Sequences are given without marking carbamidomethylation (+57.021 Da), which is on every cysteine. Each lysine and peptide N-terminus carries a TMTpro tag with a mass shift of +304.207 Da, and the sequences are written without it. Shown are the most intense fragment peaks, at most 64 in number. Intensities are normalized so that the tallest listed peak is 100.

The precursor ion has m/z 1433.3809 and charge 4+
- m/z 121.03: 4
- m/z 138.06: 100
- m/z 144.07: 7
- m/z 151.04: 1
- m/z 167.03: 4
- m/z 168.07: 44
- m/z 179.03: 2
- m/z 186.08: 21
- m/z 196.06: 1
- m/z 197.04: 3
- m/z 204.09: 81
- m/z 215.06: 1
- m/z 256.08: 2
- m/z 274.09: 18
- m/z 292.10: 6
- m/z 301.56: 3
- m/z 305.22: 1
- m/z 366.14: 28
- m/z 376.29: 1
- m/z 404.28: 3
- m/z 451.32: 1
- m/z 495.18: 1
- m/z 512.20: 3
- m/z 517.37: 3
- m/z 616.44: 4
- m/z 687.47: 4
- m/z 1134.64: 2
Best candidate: unknown

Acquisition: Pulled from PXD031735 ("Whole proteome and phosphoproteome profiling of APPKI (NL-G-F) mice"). Sample source (organism): Mus musculus. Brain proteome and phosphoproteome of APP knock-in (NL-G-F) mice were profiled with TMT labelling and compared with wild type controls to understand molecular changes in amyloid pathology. Sample details: material: brain. Digestion was done with trypsin. MS/MS on Q Exactive HF, fragmentation by HCD.